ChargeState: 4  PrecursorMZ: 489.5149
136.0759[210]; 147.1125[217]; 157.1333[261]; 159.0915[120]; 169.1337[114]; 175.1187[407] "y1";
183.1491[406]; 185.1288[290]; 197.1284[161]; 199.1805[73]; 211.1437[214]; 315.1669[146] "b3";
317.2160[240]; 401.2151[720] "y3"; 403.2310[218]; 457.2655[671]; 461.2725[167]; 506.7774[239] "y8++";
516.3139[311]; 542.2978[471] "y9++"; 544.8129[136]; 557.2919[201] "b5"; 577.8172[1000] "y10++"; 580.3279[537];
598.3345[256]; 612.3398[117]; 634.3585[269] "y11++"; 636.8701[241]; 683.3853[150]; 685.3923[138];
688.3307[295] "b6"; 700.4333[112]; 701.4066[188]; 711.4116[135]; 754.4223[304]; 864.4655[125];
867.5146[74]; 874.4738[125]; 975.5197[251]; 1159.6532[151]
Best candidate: DKALEMLAAVQIRDPER
Posterior probability: 0.99
PTMs: none
Formula: C83H143N25O27S
Error: -0.1 ppm
Share of listed intensity explained: 36%
Bonds covered: 8 of 16
Residues whose order the peaks leave open: D1-A3, L4-E5, V10-D14, P15-E16
Looks chimeric with: VPIALTYIHGIGSK (3+, m/z 490.29): 147.1125 (y1), 197.1284 (b2), 461.2725 (y5), 711.4116 (y7), 874.4738 (y8), 975.5197 (y9)

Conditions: The specimen is from Paracoccus denitrificans SD1. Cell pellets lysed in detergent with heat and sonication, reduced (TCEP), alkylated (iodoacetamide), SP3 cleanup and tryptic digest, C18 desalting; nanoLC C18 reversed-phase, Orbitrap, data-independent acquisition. Sample conditions: material: cells. Protein digestion was performed with trypsin. Spectra were acquired by HCD fragmentation; the instrument was Orbitrap Exploris 480.